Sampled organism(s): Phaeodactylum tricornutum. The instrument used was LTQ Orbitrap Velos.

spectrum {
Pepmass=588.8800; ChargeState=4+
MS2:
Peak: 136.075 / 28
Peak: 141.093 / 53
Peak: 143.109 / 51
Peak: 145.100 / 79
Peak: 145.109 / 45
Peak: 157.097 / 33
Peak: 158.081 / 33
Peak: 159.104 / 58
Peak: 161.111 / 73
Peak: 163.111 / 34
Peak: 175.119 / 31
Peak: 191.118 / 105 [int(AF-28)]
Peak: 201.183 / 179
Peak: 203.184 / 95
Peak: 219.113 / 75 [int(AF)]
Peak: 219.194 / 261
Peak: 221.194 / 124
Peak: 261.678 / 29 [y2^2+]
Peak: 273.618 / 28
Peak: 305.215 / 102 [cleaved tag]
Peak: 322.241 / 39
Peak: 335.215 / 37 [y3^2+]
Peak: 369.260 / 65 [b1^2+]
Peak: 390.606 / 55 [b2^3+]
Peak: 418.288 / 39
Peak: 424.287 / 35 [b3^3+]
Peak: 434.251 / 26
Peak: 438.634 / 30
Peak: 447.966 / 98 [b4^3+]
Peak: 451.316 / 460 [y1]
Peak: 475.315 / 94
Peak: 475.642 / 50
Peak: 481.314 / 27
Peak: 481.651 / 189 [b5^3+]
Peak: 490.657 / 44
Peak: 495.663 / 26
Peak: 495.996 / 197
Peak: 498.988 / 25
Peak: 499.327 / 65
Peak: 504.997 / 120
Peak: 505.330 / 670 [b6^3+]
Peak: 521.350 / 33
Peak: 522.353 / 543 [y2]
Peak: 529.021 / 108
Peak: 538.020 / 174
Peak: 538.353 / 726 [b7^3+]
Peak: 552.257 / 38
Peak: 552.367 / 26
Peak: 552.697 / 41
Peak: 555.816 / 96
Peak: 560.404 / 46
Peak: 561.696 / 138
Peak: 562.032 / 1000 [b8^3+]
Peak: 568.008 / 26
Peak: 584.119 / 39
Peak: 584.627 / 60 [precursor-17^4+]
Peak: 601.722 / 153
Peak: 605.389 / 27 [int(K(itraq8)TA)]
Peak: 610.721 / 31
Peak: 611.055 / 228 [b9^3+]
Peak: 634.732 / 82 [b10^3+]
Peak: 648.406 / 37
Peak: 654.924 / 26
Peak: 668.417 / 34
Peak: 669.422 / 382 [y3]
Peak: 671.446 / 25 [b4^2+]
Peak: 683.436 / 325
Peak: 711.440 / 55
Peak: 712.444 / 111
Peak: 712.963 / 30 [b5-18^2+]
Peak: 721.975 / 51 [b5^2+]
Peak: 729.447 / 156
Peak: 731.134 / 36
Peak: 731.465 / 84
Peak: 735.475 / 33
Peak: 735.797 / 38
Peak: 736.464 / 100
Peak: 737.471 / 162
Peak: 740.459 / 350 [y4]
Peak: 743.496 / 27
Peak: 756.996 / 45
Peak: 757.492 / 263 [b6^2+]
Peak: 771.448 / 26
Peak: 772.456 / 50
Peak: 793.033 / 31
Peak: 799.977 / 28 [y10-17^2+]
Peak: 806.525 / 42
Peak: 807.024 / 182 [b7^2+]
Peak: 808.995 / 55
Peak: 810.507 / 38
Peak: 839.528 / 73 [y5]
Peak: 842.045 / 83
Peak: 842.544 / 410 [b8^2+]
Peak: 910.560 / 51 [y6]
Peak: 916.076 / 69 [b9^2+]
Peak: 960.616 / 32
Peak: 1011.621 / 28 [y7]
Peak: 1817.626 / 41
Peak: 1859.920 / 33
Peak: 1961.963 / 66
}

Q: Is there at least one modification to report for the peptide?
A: Yes, list an iTRAQ 8-plex tag on the N-terminus, an iTRAQ 8-plex tag on K1, an iTRAQ 8-plex tag on K2 and an iTRAQ 8-plex tag on K11.

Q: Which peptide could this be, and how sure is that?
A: (itraq8)-K(itraq8)K(itraq8)TATAVAFAK(itraq8), 99%